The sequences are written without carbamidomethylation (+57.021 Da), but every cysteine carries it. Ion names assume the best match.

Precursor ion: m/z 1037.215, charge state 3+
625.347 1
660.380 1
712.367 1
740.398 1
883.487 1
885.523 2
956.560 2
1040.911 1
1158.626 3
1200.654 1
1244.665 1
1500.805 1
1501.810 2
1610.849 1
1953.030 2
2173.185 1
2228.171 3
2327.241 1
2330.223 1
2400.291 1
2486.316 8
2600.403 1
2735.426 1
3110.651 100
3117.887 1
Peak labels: no assignments
Best match: none found

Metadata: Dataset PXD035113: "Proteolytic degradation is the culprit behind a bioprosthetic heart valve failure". The sample was sourced from Homo sapiens. Protease for the digest: trypsin. Run on maXis.